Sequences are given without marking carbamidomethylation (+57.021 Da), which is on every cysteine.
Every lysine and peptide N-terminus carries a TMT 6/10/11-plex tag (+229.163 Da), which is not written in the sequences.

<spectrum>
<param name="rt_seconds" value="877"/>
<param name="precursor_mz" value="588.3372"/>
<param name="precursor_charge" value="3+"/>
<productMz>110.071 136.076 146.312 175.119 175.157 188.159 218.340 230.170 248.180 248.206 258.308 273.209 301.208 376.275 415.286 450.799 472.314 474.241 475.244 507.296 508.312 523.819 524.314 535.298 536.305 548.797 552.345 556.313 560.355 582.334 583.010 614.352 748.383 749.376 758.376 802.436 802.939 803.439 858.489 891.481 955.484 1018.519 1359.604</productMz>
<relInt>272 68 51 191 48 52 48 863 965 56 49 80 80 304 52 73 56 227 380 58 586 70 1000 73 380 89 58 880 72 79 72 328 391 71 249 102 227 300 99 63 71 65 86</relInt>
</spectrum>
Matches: {"ALEKDPDCK": "98%"}
Modified residues: only the fixed ones
Elemental formula: C68[13C]12H134N15[15N]3O23S
Mass error: -0.3 ppm
Share of listed intensity explained: 34%
Cleavages seen: 5 of 8
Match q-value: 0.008
Protein match: Lymphocyte cytosolic protein 1 (LCP1, A0A8V0XLM7)
Precursor neutral mass: 1761.990 Da
Stretches of unproven order: L2-K4, P6-D7
Ion assignments: 230.170 [whole tag] | 508.312 [b5²⁺] | 748.383 [y4] | 536.305 [y2] | 614.352 [b7²⁺] | 376.275 [y1] | 301.208 [b1] | 273.209 [a1] | 582.334 [prec-H2O³⁺] | 450.799 [b4²⁺]

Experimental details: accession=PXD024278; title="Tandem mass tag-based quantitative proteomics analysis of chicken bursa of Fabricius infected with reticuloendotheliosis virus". The sample was taken from Gallus gallus. The sample: strain: specific-pathogen-free chicken; material: bursa of Fabricius; fraction: 8. Digestion enzyme: trypsin. Acquisition: HCD on Q Exactive Plus.